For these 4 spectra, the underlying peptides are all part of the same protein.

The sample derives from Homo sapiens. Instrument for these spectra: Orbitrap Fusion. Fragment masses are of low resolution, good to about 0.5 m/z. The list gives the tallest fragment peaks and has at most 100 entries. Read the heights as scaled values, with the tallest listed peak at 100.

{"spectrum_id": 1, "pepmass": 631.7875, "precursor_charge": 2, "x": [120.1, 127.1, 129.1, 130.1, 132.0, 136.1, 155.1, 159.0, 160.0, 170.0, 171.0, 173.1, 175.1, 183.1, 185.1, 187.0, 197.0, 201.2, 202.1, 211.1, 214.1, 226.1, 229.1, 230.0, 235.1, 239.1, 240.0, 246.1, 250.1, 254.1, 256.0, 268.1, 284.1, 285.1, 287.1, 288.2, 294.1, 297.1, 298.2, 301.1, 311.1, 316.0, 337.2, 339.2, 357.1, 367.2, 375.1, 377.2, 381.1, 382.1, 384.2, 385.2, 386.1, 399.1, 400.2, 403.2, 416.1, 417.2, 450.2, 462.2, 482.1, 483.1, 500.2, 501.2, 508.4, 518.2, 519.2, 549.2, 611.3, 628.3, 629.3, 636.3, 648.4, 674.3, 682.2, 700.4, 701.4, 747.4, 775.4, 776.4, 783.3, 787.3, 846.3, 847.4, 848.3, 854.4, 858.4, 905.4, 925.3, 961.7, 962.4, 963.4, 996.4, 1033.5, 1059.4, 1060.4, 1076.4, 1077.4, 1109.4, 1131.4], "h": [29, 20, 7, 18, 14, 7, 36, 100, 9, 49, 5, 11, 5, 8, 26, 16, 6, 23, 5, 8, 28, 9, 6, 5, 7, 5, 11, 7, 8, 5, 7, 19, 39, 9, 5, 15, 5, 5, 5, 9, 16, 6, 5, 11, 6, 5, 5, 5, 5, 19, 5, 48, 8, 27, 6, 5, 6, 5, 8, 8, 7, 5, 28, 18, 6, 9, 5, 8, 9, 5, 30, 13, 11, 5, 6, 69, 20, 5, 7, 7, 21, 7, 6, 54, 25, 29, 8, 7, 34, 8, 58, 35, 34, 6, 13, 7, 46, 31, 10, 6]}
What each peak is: 700.4 -> y6+, 962.4 -> y8+, 847.4 -> y7+, 385.2 -> y3+, 1076.4 -> y9+, 284.1 -> b2-NH3+, 963.4 -> y8+ isotope, 1077.4 -> y9+ isotope, 629.3 -> y5+, 120.1 -> Imm-F, 500.2 -> y4+, 399.1 -> b3-NH3+, 185.1 -> y1+, 848.3 -> y7+ isotope, 701.4 -> y6+ isotope, 1059.4 -> y9-NH3+, 611.3 -> y5-H2O+, 301.1 -> b2+, 386.1 -> y3+ isotope, 682.2 -> y6-H2O+, 416.1 -> b3+, 400.2 -> b3-NH3+ isotope, 298.2 -> y2+, 367.2 -> y3-H2O+
Potential peptides:
1. WNDFAEDSLR(+10.01), 99%

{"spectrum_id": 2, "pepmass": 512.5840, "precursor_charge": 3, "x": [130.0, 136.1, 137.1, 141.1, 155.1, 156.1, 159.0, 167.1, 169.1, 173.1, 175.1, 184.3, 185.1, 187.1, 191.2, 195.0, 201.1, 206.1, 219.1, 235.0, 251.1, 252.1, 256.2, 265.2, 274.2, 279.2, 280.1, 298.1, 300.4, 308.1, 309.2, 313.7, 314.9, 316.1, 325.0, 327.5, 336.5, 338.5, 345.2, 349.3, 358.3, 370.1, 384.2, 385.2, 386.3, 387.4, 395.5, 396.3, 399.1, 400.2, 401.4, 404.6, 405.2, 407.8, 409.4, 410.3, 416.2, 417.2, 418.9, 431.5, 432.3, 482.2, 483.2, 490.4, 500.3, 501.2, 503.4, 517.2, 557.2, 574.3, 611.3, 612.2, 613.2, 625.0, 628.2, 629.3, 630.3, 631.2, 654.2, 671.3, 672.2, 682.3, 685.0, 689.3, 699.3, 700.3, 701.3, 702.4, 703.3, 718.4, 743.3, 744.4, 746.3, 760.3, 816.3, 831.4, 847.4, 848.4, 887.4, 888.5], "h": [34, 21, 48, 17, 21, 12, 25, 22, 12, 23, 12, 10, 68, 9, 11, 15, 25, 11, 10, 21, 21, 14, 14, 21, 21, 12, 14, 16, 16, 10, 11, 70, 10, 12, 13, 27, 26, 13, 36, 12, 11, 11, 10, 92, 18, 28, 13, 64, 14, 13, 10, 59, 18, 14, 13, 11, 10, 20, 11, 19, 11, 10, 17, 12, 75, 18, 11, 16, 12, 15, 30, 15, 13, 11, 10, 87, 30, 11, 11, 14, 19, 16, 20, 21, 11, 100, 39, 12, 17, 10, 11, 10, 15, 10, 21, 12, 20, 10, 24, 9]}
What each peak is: 700.3 -> y6+, 385.2 -> y3+, 629.3 -> y5+, 500.3 -> y4+, 185.1 -> y1+, 701.3 -> y6+ isotope, 345.2 -> b5++, 630.3 -> y5+ isotope, 159.0 -> Imm-W, 167.1 -> y1-H2O+, 274.2 -> b2+, 689.3 -> b5+, 847.4 -> y7+, 501.2 -> y4+ isotope, 386.3 -> y3+ isotope, 483.2 -> y4-NH3+, 298.1 -> y2+, 574.3 -> b4+, 671.3 -> b5-H2O+, 557.2 -> b4-NH3+, 418.9 -> b6++, 848.4 -> y7+ isotope
Potential peptides:
1. HK(+8.01)WNDFAEDSLR(+10.01), 99%

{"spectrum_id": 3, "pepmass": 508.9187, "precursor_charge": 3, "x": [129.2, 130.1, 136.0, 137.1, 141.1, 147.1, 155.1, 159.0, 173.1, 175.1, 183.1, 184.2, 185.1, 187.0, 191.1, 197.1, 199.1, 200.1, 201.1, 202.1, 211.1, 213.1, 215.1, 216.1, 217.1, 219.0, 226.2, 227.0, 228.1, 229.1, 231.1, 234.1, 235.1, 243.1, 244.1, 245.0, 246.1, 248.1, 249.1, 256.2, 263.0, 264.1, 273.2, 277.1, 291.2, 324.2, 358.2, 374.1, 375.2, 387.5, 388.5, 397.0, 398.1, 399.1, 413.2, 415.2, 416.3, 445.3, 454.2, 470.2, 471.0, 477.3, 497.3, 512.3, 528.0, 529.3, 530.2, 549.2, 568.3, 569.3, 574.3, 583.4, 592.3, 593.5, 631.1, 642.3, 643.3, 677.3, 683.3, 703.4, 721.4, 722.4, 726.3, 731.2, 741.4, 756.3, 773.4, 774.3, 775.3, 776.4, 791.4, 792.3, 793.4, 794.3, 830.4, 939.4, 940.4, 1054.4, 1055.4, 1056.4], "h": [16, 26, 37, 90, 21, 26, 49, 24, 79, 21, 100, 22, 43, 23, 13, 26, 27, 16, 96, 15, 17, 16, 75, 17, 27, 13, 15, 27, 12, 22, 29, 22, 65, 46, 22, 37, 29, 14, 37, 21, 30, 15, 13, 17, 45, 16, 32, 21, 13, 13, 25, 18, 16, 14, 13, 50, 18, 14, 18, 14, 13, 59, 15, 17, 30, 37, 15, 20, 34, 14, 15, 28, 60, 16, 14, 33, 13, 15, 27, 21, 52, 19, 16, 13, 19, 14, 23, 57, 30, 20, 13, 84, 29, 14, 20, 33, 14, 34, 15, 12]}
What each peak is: 201.1 -> a2+, 137.1 -> y1-H2O+, 792.3 -> y7+, 592.3 -> y5+, 477.3 -> y4+, 721.4 -> y6+, 155.1 -> y1+, 291.2 -> y2+, 1054.4 -> y9+, 939.4 -> y8+, 358.2 -> b6-H2O++, 528.0 -> y9++, 793.4 -> y7+ isotope, 229.1 -> b2+, 722.4 -> y6+ isotope, 593.5 -> y5+ isotope, 324.2 -> b3-H2O+, 1055.4 -> y9+ isotope, 574.3 -> y5-H2O+, 940.4 -> y8+ isotope, 470.2 -> y8++, 273.2 -> y2-H2O+
Potential peptides:
1. EVLEDFAEDGEK(+8.01)K(+8.01), 99%

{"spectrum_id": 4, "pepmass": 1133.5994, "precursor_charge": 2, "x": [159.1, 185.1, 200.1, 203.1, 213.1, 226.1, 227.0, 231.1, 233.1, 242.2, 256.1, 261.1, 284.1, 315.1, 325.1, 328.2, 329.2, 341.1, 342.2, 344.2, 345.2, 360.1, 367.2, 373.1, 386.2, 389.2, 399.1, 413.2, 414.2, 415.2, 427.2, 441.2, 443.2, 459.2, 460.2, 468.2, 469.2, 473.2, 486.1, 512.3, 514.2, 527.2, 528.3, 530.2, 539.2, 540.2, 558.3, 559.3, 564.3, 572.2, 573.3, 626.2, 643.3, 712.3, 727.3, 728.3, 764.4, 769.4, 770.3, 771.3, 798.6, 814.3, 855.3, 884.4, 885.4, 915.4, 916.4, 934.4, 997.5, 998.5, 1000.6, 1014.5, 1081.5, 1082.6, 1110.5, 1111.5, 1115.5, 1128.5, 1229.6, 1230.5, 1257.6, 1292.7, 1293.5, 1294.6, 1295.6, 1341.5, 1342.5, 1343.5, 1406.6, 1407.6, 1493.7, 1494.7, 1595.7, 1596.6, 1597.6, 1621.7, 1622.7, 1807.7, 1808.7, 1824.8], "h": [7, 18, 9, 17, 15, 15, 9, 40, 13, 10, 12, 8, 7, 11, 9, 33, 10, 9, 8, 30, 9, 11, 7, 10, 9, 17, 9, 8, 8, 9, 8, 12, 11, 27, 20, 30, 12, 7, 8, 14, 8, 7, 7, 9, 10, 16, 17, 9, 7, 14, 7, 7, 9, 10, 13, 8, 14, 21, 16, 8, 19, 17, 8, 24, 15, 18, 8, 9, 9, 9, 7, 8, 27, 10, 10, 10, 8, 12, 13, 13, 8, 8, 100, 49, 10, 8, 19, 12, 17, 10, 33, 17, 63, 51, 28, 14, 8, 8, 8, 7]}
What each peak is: 1595.7 -> y16+, 1596.6 -> y16+ isotope, 231.1 -> b2+, 344.2 -> b3+, 468.2 -> y4+, 798.6 -> y16++, 1342.5 -> y13+, 915.4 -> y9+, 814.3 -> y8+, 203.1 -> a2+, 558.3 -> b5+, 540.2 -> b5-H2O+, 213.1 -> b2-H2O+, 1229.6 -> y12+, 1230.5 -> y12+ isotope, 727.3 -> y7+, 256.1 -> y2+, 1343.5 -> y13+ isotope, 469.2 -> y4+ isotope, 443.2 -> b4+, 539.2 -> y5+, 643.3 -> a6+, 530.2 -> a5+, 997.5 -> y10-NH3+, 415.2 -> a4+, 1115.5 -> y11+, 1014.5 -> y10+, 916.4 -> y9+ isotope
Potential peptides:
1. MVLVDLPGVINTVTSGMAPDTK(+8.01), 99%

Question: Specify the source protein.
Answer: Dynamin-like GTPase OPA1, mitochondrial (OPA1, O60313).

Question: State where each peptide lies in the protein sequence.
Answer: MVLVDLPGVINTVTSGMAPDTK (394-415), HKWNDFAEDSLR (712-723), WNDFAEDSLR (714-723), EVLEDFAEDGEKK (912-924).

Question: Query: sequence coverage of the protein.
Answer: Together they cover 47 out of 960 residues (5%).